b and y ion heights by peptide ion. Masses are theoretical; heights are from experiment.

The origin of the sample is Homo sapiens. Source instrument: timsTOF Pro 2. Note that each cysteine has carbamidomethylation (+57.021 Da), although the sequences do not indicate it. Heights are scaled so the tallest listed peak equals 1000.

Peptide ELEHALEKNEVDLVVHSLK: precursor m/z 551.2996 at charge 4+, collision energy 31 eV
(347.229,461)(y3)  (372.177,458)(b3)  (484.288,669)(y4)
(505.306,1000)(y9^2)  (580.273,446)(b5)  (583.356,435)(y5)
(597.293,762)(b10^2)  (795.509,408)(y7)  (847.478,277)(y15^2)
(910.536,438)(y8)

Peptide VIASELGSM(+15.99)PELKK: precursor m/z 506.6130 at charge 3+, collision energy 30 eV
(275.208,478)(y2)  (284.197,276)(b3)  (381.215,429)(y6^2)
(388.292,399)(y3)  (509.784,394)(y9^2)  (574.305,691)(y10^2)
(614.387,574)(y5)  (617.821,462)(y11^2)  (653.340,1000)(y12^2)
(709.882,342)(y13^2)  (761.423,76)(y6)  (848.455,199)(y7)
(905.476,432)(y8)  (1018.560,380)(y9)  (1147.603,309)(y10)

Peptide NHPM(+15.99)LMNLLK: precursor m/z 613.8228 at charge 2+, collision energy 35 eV
(496.197,932)(b4)  (740.322,293)(b6)  (854.365,932)(b7)
(967.449,677)(b8)  (975.537,1000)(y8)

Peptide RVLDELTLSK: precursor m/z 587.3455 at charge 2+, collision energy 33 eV
(234.145,860)(y2)  (347.229,1000)(y3)  (613.330,540)(b5)
(690.403,550)(y6)  (726.414,220)(b6)  (805.430,380)(y7)
(827.462,280)(b7)  (940.546,770)(b8)  (1027.578,425)(b9)

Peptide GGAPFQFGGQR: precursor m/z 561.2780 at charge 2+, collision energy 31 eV
(360.199,321)(y3)  (417.220,485)(y4)  (430.208,464)(b5)
(558.267,321)(b6)  (564.289,889)(y5)  (692.347,1000)(y6)
(705.336,231)(b7)  (762.357,173)(b8)  (819.378,173)(b9)
(839.416,314)(y7)  (936.469,192)(y8)